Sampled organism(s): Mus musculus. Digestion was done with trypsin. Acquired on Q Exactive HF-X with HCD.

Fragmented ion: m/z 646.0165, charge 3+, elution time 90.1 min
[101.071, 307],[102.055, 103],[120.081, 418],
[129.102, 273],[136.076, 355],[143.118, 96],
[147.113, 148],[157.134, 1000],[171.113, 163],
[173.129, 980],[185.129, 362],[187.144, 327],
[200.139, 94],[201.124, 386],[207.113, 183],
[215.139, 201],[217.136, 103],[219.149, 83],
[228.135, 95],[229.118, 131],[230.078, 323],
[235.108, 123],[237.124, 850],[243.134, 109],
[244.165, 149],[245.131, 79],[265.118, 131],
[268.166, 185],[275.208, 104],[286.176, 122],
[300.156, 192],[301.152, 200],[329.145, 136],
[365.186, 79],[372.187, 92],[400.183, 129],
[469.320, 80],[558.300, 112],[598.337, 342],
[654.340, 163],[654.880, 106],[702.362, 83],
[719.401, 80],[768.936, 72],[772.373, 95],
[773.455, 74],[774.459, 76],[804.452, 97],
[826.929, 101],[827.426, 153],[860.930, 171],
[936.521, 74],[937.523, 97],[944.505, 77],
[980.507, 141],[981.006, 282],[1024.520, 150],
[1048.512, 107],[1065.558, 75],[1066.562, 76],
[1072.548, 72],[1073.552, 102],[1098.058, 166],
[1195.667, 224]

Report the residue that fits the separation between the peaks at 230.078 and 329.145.
With a residue mass of 99.068, valine (V) matches the gap of 99.067.

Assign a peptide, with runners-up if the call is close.
GGDVAVELPFTLMHPKPK
P(correct): 99%

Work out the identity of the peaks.
147.113 y1
244.165 y2
1195.667 y10
598.337 y10^2
654.880 y11^2
719.401 y12^2
768.936 y13^2
804.452 y14^2
230.078 b3
329.145 b4
400.183 b5
129.102 y1-H2O
301.152 a4
372.187 a5
102.055 immonium E
120.081 immonium F
Another precursor seems to contribute: AITVFSPDGHLFQVEYAQEAVKK (4+, m/z 645.09): b2 185.129, y2 275.208, b3 286.176, y7 773.455, y8 936.521, y9 1065.558